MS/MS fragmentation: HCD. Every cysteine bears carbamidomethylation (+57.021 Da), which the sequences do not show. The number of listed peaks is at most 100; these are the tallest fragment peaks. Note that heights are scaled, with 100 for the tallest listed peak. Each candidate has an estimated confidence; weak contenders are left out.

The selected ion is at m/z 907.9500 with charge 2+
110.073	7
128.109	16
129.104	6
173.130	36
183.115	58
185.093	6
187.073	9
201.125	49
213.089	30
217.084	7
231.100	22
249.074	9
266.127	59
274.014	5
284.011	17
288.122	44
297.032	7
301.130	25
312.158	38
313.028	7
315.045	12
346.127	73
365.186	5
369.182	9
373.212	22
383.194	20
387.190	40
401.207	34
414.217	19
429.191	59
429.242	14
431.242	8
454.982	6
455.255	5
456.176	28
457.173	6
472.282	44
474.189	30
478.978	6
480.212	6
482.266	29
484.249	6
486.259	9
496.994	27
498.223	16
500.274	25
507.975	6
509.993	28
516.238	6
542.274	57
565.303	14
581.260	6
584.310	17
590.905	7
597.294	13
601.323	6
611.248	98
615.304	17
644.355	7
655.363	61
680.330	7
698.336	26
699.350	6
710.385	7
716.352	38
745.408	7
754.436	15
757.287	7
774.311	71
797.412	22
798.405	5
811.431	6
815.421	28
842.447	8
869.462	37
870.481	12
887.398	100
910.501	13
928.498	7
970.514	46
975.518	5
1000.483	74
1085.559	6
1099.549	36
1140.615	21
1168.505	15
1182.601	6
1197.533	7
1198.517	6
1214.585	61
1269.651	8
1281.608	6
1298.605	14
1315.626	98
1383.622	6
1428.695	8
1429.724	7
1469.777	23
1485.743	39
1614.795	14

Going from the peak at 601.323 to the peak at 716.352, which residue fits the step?
Here the gap is 115.029, a match for aspartate (D) with its residue mass of 115.027.

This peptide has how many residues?
It contains 16 residues.

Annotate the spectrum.
y2	249.074
y3	346.127
y4	474.189
y5	611.248
y6	774.311
y7	887.398
y8	1000.483
y9	1099.549
y10	1214.585
y11	1315.626
y13	1485.743
y14	1614.795
b2	201.125
b4	387.190
b5	500.274
b6	601.323
b7	716.352
b8	815.421
b9	928.498
b13	1469.777
y4-18	456.176
y6-17	757.287
y11-17	1298.605
b2-18	183.115
b3-18	312.158
b4-18	369.182
b5-18	482.266
b7-18	698.336
b8-18	797.412
b9-18	910.501
a2	173.130
a5	472.282
internal PD-28	185.093
internal EG	187.073
internal PD	213.089
internal TD	217.084
internal TE	231.100
internal HQ	266.127
internal TEG	288.122
internal YH	301.130
internal TEGL	401.207
internal LYH	414.217
internal YHQ	429.191
internal LYHQ	542.274
immonium H	110.073

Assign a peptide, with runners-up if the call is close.
VTEGLTDVILYHQPDD (confidence 0.99)

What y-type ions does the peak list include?
y2, y3, y4, y5, y6, y7, y8, y9, y10, y11, y13 and y14.

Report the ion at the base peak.
Peak at m/z 887.398, assigned y7: the last 7 residues (LYHQPDD), charge 1+.